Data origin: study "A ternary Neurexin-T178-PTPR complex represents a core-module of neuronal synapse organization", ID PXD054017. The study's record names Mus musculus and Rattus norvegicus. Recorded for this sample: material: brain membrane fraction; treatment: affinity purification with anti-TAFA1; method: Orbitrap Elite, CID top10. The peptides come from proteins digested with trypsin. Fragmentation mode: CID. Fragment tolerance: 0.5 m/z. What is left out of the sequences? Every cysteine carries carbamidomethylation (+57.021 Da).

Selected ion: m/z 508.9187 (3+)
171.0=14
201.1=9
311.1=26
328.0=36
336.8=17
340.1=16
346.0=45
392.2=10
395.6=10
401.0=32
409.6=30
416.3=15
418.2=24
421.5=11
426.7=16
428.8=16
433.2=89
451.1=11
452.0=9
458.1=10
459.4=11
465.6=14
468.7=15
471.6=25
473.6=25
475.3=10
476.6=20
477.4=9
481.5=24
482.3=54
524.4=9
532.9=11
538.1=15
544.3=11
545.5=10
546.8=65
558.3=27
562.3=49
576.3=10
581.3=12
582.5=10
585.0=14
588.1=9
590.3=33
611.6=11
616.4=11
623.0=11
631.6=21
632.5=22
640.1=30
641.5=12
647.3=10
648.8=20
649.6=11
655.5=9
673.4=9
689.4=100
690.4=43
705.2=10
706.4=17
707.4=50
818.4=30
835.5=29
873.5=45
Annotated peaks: y4 433.2 | y5 562.3 | y6++ 346.0 | y7 818.4 | y11++ 648.8 | b6 707.4 | b7 835.5 | b7++ 418.2 | b8++ 482.3 | b9++ 546.8 | b10++ 590.3 | y5-H2O 544.3 | b5-H2O 576.3 | b6-H2O 689.4 | a2 201.1
ID: DLN(+0.98)HLLQQESGNR
ID confidence: 0.95
Other contenders: -
Chemical formula: C62H101N21O24 | Monoisotopic mass: 1523.7328 Da | Precursor error: +0.9 ppm | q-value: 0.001 | Neutral mass: 1523.734 Da